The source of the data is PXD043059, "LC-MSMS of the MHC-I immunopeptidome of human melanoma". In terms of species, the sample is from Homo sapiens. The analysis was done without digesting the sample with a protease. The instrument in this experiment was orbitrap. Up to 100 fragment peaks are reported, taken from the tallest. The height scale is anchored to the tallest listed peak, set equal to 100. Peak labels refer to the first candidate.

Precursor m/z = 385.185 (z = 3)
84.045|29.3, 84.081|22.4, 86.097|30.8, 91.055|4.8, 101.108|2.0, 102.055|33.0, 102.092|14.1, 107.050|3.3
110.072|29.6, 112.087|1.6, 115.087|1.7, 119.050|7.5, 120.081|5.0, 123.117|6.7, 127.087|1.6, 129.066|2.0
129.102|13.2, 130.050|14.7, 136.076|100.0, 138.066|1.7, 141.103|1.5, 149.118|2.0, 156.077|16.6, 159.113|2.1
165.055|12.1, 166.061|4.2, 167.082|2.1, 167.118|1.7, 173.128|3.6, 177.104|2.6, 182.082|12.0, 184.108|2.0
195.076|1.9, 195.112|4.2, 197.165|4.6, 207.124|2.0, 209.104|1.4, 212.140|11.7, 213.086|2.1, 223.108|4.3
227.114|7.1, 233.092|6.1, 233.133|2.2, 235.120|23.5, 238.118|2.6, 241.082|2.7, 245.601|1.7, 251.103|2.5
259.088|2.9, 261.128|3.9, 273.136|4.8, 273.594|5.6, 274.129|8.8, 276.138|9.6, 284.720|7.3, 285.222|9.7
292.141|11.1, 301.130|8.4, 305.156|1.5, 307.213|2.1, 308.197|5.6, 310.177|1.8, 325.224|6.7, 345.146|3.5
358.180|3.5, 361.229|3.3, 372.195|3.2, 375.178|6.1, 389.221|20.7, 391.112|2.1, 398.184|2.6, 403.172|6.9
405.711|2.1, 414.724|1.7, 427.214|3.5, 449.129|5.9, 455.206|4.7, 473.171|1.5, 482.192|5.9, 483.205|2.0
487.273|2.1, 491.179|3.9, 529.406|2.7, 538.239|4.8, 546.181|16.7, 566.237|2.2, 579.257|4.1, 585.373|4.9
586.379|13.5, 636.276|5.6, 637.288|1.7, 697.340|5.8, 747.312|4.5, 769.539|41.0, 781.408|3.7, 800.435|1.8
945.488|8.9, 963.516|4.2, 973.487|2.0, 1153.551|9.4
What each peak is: 182.082: y1 +Y; 345.146: y2 +Y; 579.257: y4 +PH; 636.276: y5 +G; 276.138: b2 +KM(ox); 389.221: b3 +L; 195.112: b3(2+); 747.312: y6-H2O; 212.140: b2-CH4SO; 325.224: b3-CH4SO; 372.195: b3-NH3; 101.108: a1; 361.229: a3; 292.141: int GPH; 398.184: int PHY; 455.206: int GPHY; 84.045: E-H2O immonium; 84.081: K-NH3 immonium; 86.097: L/I immonium; 102.055: E immonium; 110.072: H immonium; 136.076: Y immonium
Leading candidate: KM(ox)LEGPHYY
Confidence: 99%
Next best: nothing close
PTMs: oxidation on M2 | Intensity explained: 45% | Bond coverage: 6 of 8 | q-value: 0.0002 | From protein: Sortilin (SORT1, Q99523) | Protein positions: 517-525 | Protein's organism: Homo sapiens | Order not shown by the fragments: K1-M2, P6-H7